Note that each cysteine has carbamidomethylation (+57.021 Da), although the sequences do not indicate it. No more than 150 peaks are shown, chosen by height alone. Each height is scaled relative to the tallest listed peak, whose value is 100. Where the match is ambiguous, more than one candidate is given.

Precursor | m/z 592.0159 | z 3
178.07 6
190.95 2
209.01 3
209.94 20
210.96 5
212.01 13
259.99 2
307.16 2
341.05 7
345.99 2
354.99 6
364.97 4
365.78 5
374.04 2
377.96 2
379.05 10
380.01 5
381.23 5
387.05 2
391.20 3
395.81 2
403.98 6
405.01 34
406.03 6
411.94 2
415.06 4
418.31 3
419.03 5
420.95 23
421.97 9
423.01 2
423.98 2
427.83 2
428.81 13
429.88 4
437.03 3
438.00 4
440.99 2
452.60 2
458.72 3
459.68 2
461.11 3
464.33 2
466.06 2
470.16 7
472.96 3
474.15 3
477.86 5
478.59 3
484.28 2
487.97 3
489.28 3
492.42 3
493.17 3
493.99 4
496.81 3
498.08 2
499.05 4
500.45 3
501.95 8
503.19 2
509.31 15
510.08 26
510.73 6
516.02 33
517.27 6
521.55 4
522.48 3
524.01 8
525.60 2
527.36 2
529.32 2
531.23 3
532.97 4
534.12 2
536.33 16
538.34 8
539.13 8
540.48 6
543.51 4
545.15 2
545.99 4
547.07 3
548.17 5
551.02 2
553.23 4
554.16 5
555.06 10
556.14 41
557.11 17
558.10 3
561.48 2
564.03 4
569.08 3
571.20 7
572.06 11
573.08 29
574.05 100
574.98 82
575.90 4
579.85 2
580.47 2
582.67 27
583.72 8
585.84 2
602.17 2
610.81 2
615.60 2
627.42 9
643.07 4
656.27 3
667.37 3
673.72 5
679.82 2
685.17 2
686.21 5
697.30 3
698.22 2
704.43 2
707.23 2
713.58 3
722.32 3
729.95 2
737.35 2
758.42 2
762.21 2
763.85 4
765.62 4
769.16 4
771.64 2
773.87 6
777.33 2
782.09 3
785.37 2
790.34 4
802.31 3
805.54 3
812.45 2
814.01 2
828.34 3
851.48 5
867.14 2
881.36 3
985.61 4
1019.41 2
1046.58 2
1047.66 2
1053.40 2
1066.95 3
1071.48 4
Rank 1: IMAISVIPFVIAQFPK (80%) or other (20%)
Fragment annotation:
- y3, 391.20
- b5, 516.02
- b10(2+), 536.33

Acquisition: The peptides result from digestion with trypsin. The technique used to fragment the peptides was CID. Fragment m/z values are accurate only to about 0.5.